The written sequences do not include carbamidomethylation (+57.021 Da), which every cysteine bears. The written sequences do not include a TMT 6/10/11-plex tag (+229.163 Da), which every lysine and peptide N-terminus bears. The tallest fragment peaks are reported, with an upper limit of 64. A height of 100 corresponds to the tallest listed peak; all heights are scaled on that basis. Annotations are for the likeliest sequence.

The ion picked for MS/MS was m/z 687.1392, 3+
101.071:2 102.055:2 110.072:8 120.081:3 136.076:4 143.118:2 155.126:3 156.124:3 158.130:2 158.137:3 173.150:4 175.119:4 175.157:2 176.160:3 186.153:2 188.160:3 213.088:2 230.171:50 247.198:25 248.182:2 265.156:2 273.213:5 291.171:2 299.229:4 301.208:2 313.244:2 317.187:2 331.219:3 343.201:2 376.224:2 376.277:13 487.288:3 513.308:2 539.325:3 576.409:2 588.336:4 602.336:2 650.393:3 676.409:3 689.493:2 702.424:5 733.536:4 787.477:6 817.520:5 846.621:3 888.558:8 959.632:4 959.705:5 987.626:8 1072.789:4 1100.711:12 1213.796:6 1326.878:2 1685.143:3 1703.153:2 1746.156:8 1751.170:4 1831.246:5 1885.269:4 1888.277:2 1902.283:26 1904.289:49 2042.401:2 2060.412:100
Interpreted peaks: immonium E 102.055, intact tag 230.171, b1 331.219, y1 376.277, y2 733.536, b3 817.520, y3 846.621, b4 888.558, a5 959.632, y4 959.705, b5 987.626, y5 1072.789, b6 1100.711, b7 1213.796, b8 1326.878
Best match: TKEAVLLLKK
Chance of being right: 99%
PTMs: only the fixed ones; Chemical formula: C85[13C]16H179N17[15N]4O22; Theoretical neutral mass: 2058.3952 Da; Precursor error: +0.3 ppm; Bond coverage: 8 of 9; Protein: Large ribosomal subunit protein uL4 (RPL4, P36578); Taxon: Homo sapiens; Order taken from the database: K2-E3

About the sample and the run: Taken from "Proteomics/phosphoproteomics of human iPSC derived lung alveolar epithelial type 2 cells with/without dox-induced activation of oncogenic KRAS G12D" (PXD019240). Species sampled: Homo sapiens. Sample details: strain: iPSC line with NKX2-1 GFP and SFTPC tdTomato reporters; material: iPSC-derived alveolar epithelial type 2 cells; genotype: doxycycline-inducible KRAS G12D in AAVS1; extract: whole proteome; tmt mix: doxycycline vs vehicle. Protein cleavage by trypsin. The experiment used Q Exactive HF-X as its mass spectrometer. Multiply charged fragments may be listed at their singly charged m/z, since the data were charge-deconvoluted.